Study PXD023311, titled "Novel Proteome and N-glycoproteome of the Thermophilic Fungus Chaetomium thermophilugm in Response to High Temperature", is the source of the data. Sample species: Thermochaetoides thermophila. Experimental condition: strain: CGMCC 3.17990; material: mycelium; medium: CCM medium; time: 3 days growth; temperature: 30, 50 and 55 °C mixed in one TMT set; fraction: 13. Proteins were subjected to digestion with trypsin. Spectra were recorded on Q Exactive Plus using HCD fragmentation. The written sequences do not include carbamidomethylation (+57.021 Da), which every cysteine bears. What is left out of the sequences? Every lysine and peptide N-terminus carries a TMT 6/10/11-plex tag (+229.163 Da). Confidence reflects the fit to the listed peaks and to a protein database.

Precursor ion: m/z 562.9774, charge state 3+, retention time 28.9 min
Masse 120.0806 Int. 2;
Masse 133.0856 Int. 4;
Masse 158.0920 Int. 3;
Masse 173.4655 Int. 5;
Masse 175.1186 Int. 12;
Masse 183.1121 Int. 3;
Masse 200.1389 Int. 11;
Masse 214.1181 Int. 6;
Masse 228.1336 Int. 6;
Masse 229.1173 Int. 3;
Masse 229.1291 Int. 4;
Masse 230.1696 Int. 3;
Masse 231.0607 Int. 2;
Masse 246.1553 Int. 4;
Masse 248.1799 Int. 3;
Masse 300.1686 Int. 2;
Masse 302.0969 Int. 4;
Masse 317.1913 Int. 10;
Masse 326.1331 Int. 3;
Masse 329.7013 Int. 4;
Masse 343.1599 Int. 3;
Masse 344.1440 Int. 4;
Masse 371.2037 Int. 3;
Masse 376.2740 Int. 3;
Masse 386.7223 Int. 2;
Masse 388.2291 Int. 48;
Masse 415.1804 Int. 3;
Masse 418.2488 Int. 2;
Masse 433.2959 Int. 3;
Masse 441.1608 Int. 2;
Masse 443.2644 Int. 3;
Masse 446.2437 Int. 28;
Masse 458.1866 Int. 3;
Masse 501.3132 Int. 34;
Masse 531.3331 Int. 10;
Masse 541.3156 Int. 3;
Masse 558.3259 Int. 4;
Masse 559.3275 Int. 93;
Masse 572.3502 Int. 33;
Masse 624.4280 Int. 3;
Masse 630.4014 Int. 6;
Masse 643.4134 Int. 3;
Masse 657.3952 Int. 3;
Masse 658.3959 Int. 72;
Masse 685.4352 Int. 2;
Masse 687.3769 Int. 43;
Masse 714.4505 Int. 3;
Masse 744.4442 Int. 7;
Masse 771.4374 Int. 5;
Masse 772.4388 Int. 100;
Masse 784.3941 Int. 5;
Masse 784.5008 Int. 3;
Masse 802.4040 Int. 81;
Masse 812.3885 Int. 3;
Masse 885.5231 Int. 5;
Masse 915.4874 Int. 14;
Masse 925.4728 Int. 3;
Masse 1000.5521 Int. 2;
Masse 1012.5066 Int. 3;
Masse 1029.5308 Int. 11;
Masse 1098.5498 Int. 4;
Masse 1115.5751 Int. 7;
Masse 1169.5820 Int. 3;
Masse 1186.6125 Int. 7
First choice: SELVNIDDAIAAAR
Reliability: very high, 99%
Calculated mass: 1685.9151 Da | Mass error: -2.8 ppm | Bonds covered: 12 of 13 | Protein: Glucanase (CTHT_0042000, G0SAE6) | Taxon: Chaetomium thermophilum
Fragment ions: 175.12 y1, 246.16 y2, 317.19 y3, 388.23 y4, 501.31 y5, 572.35 y6, 687.38 y7, 802.40 y8, 915.49 y9, 1029.53 y10, 446.24 b2, 559.33 b3, 658.40 b4, 772.44 b5, 885.52 b6, 1000.55 b7, 1115.58 b8, 1186.61 b9, 158.09 y1-NH3, 229.13 y2-NH3, 300.17 y3-NH3, 371.20 y4-NH3, 784.39 y8-H2O, 1012.51 y10-NH3, 541.32 b3-H2O, 1098.55 b8-NH3, 1169.58 b9-NH3, 418.25 a2, 531.33 a3, 630.40 a4, 744.44 a5, 200.14 NI-CO internal, 214.12 VN internal, 228.13 NI internal, 229.12 ID internal, 231.06 DD internal, 302.10 DDA internal, 343.16 NID internal, 344.14 IDD internal, 415.18 IDDA internal, 458.19 NIDD internal, 230.17 whole tag